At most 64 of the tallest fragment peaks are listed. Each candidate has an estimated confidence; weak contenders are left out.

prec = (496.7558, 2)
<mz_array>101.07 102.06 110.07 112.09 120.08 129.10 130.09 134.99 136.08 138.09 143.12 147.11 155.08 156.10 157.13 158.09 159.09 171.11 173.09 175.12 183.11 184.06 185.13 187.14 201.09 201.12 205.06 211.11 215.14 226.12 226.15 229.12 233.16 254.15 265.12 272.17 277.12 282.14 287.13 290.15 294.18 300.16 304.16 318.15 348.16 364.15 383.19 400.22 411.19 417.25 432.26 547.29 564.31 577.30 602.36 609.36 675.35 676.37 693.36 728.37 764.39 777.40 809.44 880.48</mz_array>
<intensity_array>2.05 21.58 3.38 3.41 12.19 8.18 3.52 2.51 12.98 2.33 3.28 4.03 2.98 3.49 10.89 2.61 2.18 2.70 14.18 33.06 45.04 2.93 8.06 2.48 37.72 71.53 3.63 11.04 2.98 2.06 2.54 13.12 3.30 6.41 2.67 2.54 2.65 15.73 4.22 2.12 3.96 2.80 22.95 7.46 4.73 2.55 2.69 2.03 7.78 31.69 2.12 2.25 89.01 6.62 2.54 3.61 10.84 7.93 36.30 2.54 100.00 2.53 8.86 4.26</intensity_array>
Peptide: EVAEFIER (prob. 0.90)
Elemental formula: C44H69N11O15; Precursor error: -0.4 ppm; Explained intensity: 73%; From protein: Glutamate--glyoxylate aminotransferase 2 (LOC104216677, A0A1U7VJI5); Position in protein: 115-122; Residues the ladder does not order: E1-V2
Peaks accounted for: a1 at 102.06, immonium R-NH3 at 112.09, immonium F at 120.08, internal VA-CO at 143.12, y1-NH3 at 158.09, internal VA at 171.11, internal AE-CO at 173.09, y1 at 175.12, internal AE at 201.09, a2 at 201.12, b2-H2O at 211.11, b2 at 229.12, internal EF at 277.12, b3-H2O at 282.14, y2-NH3 at 287.13, b3 at 300.16, y2 at 304.16, internal AEF at 348.16, y3-NH3 at 400.22, b4-H2O at 411.19, y3 at 417.25, y4-NH3 at 547.29, y4 at 564.31, y5-H2O at 675.35, y5 at 693.36, y6 at 764.39

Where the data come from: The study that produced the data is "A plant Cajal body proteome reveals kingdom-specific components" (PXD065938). Sample species: Nicotiana benthamiana. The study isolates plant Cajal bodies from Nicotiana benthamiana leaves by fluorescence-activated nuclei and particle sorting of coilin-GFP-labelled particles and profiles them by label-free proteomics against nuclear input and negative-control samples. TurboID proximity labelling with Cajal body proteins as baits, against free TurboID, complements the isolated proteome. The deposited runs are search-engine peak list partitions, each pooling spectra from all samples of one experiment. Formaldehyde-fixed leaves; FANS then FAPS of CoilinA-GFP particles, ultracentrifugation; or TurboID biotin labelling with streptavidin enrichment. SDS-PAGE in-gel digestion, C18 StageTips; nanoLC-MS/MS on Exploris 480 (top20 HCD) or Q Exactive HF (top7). The protease used was trypsin. Fragment peaks have been charge-reduced to 1+ wherever their charge could be determined.